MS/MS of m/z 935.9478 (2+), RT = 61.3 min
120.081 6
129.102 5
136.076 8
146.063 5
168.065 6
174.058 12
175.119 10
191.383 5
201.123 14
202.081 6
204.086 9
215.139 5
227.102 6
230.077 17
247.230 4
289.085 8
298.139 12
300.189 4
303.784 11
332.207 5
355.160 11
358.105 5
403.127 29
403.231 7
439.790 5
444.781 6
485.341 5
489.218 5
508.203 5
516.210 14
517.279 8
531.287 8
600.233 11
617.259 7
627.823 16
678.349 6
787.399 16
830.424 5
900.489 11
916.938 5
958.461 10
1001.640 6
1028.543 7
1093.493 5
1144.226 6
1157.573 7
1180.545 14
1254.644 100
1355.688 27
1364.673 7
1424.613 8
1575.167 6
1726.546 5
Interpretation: [Acetyl]-MDNLTPEQIQQQEVR
Probability correct: 99%
Mods: acetylation on the N-terminus; Intensity explained: 62%; Backbone bonds with an ion: 11 of 14; Source protein: Mitochondrial import inner membrane translocase subunit (LOC116306254, A0A6P8IXK9); Location: 1-15; Measured neutral mass: 1869.881 Da
Assignments:
* 146.063 = a1
* 174.058 = b1
* 175.119 = y1
* 202.081 = int(DN-28)
* 215.139 = int(LT)
* 227.102 = int(PE)
* 230.077 = int(DN)
* 289.085 = b2
* 355.160 = int(PEQ)
* 403.127 = b3
* 403.231 = y3
* 516.210 = b4
* 531.287 = y4
* 600.233 = b5-17
* 617.259 = b5
* 627.823 = y10^2
* 678.349 = y11^2
* 787.399 = y6
* 900.489 = y7
* 1028.543 = y8
* 1254.644 = y10
* 1355.688 = y11

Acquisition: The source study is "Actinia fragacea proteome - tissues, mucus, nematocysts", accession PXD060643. Taxon: Actinia fragacea. Conditions of this sample: material: nematocysts; extract: SDT buffer protein extract, trypsin digest. Enzymatic digestion was performed using trypsin. Data were collected on Q Exactive HF.